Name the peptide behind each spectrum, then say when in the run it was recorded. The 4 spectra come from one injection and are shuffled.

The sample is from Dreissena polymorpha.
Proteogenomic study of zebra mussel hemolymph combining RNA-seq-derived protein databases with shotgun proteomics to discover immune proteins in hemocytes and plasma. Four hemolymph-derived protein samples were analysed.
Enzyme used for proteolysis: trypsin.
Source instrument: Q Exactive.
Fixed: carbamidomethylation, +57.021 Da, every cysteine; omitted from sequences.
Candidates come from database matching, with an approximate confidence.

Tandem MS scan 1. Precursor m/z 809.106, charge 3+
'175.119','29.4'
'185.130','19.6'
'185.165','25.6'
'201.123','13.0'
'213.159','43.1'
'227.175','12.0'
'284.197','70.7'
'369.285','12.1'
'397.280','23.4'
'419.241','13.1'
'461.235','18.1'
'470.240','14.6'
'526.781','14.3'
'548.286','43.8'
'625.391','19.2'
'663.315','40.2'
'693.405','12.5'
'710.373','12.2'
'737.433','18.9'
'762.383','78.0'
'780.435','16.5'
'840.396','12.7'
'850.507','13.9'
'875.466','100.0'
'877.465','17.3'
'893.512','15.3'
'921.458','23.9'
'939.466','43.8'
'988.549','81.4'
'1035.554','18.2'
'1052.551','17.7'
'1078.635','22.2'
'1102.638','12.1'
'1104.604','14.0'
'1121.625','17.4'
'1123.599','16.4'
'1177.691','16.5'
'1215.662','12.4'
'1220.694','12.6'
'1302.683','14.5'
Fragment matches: y1+ = 175.119 | y3+ = 419.241 | y4+ = 548.286 | y5+ = 663.315 | y6+ = 762.383 | y7+ = 875.466 | y8+ = 988.549 | y10+ = 1215.662 | b7+ = 840.396 | b8+ = 939.466 | b8++ = 470.240 | b9+ = 1052.551 | b9++ = 526.781 | b10+ = 1123.599 | b8-H2O+ = 921.458 | b8-H2O++ = 461.235 | b13-H2O++ = 710.373 | IA internal = 185.130 | VI-CO internal = 185.165 | TV internal = 201.123 | VI internal = 213.159 | LL internal = 227.175 | VIA internal = 284.197
Match: QLLHSCTVIASNLLLVDEIMR
ID confidence: 99%
tR = 81.9 min

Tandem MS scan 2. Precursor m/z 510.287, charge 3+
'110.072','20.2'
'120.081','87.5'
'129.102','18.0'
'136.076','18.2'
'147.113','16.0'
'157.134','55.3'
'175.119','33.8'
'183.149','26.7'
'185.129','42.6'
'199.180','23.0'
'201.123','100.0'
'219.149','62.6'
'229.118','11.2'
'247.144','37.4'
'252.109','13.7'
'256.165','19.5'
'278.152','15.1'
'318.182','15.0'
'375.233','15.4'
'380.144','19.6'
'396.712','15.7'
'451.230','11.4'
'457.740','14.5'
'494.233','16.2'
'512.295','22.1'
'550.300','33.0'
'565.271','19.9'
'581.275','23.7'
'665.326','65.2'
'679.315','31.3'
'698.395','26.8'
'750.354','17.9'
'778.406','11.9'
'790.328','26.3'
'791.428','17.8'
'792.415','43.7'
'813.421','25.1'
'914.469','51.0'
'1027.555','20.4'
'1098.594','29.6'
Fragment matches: y1+ = 175.119 | y3+ = 375.233 | y4+ = 512.295 | y6+ = 698.395 | y7+ = 813.421 | y8+ = 914.469 | y8++ = 457.740 | y9+ = 1027.555 | y10+ = 1098.594 | b2+ = 247.144 | b3+ = 318.182 | a2+ = 219.149 | AIA internal = 256.165 | immonium H = 110.072 | immonium F = 120.081
Match: VFAIALTDSVHSLR
ID confidence: 99%
tR = 64.9 min

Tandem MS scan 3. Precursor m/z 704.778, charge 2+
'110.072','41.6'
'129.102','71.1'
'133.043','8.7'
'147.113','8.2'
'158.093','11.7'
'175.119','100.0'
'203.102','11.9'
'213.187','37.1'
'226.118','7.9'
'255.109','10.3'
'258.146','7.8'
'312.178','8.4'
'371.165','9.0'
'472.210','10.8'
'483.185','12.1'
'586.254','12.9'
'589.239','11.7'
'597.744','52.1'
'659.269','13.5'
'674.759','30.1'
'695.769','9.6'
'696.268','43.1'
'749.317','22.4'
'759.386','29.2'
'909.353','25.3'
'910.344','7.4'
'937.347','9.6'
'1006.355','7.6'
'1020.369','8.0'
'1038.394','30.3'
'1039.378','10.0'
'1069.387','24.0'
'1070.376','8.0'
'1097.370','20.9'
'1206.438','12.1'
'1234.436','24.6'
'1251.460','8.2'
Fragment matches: y1+ = 175.119 | y2+ = 312.178 | y3+ = 472.210 | y4+ = 586.254 | y5+ = 749.317 | y6+ = 909.353 | y7+ = 1038.394 | y8++ = 597.744 | b3+ = 371.165 | b7+ = 937.347 | b8+ = 1097.370 | b9+ = 1234.436 | y1-NH3+ = 158.093 | y7-H2O+ = 1020.369 | y8-NH3++ = 589.239 | b4-NH3+ = 483.185 | a8+ = 1069.387 | a9+ = 1206.438 | precursor-H2O++ = 695.769 | precursor-NH3++ = 696.268 | immonium H = 110.072 | immonium C(cam) = 133.043
Match: [Acetyl]-GDRECYNCHR
ID confidence: 99%
tR = 13.8 min

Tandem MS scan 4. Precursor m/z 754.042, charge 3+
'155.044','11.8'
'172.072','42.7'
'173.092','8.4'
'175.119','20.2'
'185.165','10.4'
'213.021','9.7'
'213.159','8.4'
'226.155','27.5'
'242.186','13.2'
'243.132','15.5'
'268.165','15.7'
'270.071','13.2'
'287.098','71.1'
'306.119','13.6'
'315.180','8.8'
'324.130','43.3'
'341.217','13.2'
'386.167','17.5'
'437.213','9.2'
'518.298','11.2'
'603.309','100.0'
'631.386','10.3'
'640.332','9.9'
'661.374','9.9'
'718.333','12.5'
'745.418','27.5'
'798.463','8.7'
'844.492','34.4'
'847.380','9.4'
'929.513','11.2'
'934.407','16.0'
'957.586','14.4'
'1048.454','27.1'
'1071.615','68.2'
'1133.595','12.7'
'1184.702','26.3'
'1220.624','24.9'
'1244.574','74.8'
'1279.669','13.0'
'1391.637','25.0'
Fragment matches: y1+ = 175.119 | y5+ = 603.309 | y6+ = 718.333 | y7+ = 847.380 | y8+ = 934.407 | y9+ = 1048.454 | y11+ = 1244.574 | y12+ = 1391.637 | b2+ = 172.072 | b3+ = 287.098 | b4+ = 386.167 | b2-NH3+ = 155.044 | b3-NH3+ = 270.071 | VI-CO internal = 185.165 | VI internal = 213.159 | LK internal = 242.186 | IE internal = 243.132 | ELKF internal = 518.298
Match: NGDVIELKFPVNSEDPTTER
ID confidence: 99%
tR = 64.8 min